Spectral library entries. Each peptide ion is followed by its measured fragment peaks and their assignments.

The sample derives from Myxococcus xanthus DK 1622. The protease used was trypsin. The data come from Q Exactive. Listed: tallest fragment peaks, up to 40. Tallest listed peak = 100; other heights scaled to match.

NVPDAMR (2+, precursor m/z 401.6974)
mz=66.712 int=12.38
mz=70.066 int=59.81 <immonium P>
mz=72.082 int=91.21 <immonium V>
mz=74.061 int=12.43
mz=84.081 int=11.35
mz=86.097 int=66.46
mz=88.040 int=5.94 <immonium D>
mz=101.071 int=10.55
mz=102.055 int=6.14
mz=110.072 int=12.16
mz=127.087 int=9.78
mz=129.102 int=19.14
mz=136.076 int=7.47
mz=141.065 int=5.77
mz=141.102 int=19.19
mz=147.113 int=5.76
mz=159.077 int=8.29 <DA-CO internal>
mz=169.097 int=23.13
mz=173.129 int=86.62
mz=175.119 int=27.93 <y1>
mz=186.124 int=100.00 <a2>
mz=187.072 int=7.14 <DA internal>
mz=187.108 int=8.14
mz=201.123 int=18.53
mz=214.118 int=13.22 <b2>
mz=215.139 int=12.95
mz=218.150 int=8.10
mz=257.161 int=6.62
mz=280.163 int=15.50
mz=284.124 int=6.27 <PDA internal>
mz=285.155 int=9.05
mz=295.142 int=27.47 <y5++>
mz=317.217 int=6.60
mz=377.196 int=27.49 <y3>
mz=462.269 int=6.62
mz=492.223 int=15.84 <y4>
mz=559.321 int=17.36
mz=589.276 int=64.75 <y5>
mz=601.366 int=21.75
mz=688.400 int=8.42
Reliability: firm, 98%

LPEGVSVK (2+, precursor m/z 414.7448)
mz=66.502 int=6.47
mz=70.066 int=73.54 <immonium P>
mz=72.082 int=16.76 <immonium V>
mz=84.081 int=8.00 <immonium K-NH3>
mz=86.097 int=92.58 <immonium L/I>
mz=98.061 int=1.65
mz=102.056 int=2.81 <immonium E>
mz=110.071 int=1.71
mz=120.081 int=3.12
mz=129.102 int=17.88 <y1-H2O>
mz=130.086 int=9.69 <y1-NH3>
mz=147.113 int=18.68 <y1>
mz=175.119 int=3.61
mz=183.149 int=10.29 <a2>
mz=185.165 int=7.13
mz=187.108 int=1.72 <VS internal>
mz=199.108 int=10.19 <PE-CO internal>
mz=211.144 int=5.78 <b2>
mz=213.160 int=1.84
mz=226.118 int=2.35
mz=227.102 int=9.24 <PE internal>
mz=246.180 int=3.96 <y2>
mz=284.123 int=4.30 <PEG internal>
mz=325.187 int=2.06
mz=333.213 int=8.10 <y3>
mz=349.198 int=4.32 <y7-H2O++>
mz=355.160 int=2.62
mz=355.198 int=3.86
mz=358.203 int=100.00 <y7++>
mz=383.193 int=5.98 <PEGV internal>
mz=452.213 int=3.84
mz=470.223 int=3.71 <PEGVS internal>
mz=489.303 int=20.01 <y5>
mz=541.299 int=2.13
mz=551.282 int=3.72
mz=569.295 int=2.15 <PEGVSV internal>
mz=600.336 int=3.47 <y6-H2O>
mz=617.328 int=5.75
mz=618.346 int=21.15 <y6>
mz=715.398 int=27.12 <y7>
Reliability: firm, 99%

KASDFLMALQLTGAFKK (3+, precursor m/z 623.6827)
mz=129.102 int=97.27 <y1-H2O>
mz=136.076 int=26.12
mz=147.113 int=20.00 <y1>
mz=159.113 int=17.15
mz=169.097 int=21.33
mz=169.134 int=24.77
mz=172.116 int=21.92
mz=175.119 int=33.25
mz=197.129 int=19.92
mz=199.180 int=24.96
mz=201.123 int=16.13
mz=217.137 int=63.77
mz=229.093 int=18.35
mz=242.150 int=25.27 <LQ internal>
mz=275.208 int=21.26 <y2>
mz=276.171 int=25.95 <FK internal>
mz=438.256 int=17.50 <y8-NH3++>
mz=549.263 int=16.21 <b5>
mz=550.337 int=42.14 <y5>
mz=559.324 int=16.48
mz=584.328 int=16.32
mz=585.315 int=23.89
mz=651.383 int=83.45 <y6>
mz=662.350 int=67.14 <b6>
mz=698.393 int=20.84
mz=753.396 int=16.36
mz=764.466 int=79.10 <y7>
mz=793.391 int=58.11 <b7>
mz=819.453 int=18.13
mz=861.412 int=24.23
mz=864.428 int=100.00 <b8>
mz=866.485 int=18.86
mz=875.498 int=39.62 <y8-NH3>
mz=892.525 int=40.94 <y8>
mz=977.511 int=31.74 <b9>
mz=1005.606 int=16.14 <y9>
mz=1019.522 int=21.79
mz=1076.646 int=19.29 <y10>
mz=1105.571 int=17.10 <b10>
mz=1167.648 int=28.44
Reliability: firm, 99%

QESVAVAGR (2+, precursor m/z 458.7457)
mz=66.631 int=21.61
mz=70.066 int=15.95
mz=72.082 int=59.91 <immonium V>
mz=83.061 int=8.65
mz=84.045 int=17.76 <immonium E-H2O>
mz=84.082 int=8.80
mz=86.097 int=28.49
mz=101.071 int=23.47 <a1>
mz=110.072 int=15.52
mz=129.066 int=13.66 <AG internal>
mz=129.103 int=8.38
mz=141.102 int=10.38
mz=158.093 int=8.70 <y1-NH3>
mz=159.113 int=25.34 <SV-CO internal>
mz=175.119 int=36.84 <y1>
mz=187.108 int=7.40 <SV internal>
mz=195.076 int=10.44
mz=212.103 int=33.42
mz=213.088 int=11.61
mz=215.114 int=6.93 <y2-NH3>
mz=230.114 int=20.17 <a2>
mz=232.141 int=14.82 <y2>
mz=240.098 int=26.07 <b2-H2O>
mz=241.081 int=13.23 <b2-NH3>
mz=258.108 int=9.33 <b2>
mz=258.145 int=7.14 <SVA internal>
mz=286.151 int=9.83 <y3-NH3>
mz=303.178 int=40.26 <y3>
mz=327.129 int=10.94 <b3-H2O>
mz=328.114 int=9.89 <b3-NH3>
mz=381.177 int=18.60
mz=399.188 int=11.46
mz=402.246 int=39.40 <y4>
mz=409.172 int=10.63
mz=427.182 int=14.43 <b4-NH3>
mz=440.736 int=7.91
mz=449.740 int=83.94 <precursor-H2O++>
mz=473.283 int=100.00 <y5>
mz=572.352 int=20.09 <y6>
mz=659.383 int=72.27 <y7>
Reliability: firm, 99%